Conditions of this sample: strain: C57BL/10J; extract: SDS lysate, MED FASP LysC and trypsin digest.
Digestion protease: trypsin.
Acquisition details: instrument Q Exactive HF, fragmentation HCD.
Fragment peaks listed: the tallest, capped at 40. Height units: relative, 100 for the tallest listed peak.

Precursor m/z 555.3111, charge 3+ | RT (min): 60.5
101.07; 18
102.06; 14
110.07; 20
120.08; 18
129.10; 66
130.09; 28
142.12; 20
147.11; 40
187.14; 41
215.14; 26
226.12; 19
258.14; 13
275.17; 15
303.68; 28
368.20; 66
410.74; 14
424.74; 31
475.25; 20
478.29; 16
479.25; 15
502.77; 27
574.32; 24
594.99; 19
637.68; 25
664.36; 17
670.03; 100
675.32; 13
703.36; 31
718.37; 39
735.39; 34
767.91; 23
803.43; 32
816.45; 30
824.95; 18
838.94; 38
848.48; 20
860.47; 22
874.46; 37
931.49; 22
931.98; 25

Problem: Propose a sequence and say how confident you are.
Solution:
1. ARHLQELLEVAEQK (99%)

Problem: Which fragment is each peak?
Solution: Imm-Q at 101.07, Imm-E at 102.06, Imm-H at 110.07, y1-18 at 129.10, y1-17 at 130.09, y1 at 147.11, y2-17 at 258.14, y2 at 275.17, b5(2+) at 303.68, b6(2+) at 368.20, b7(2+) at 424.74, y4 at 475.25, b4 at 478.29, y5 at 574.32, y6 at 703.36, b6 at 735.39, y7 at 816.45, b7 at 848.48

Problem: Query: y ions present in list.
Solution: y1, y2, y4, y5, y6 and y7.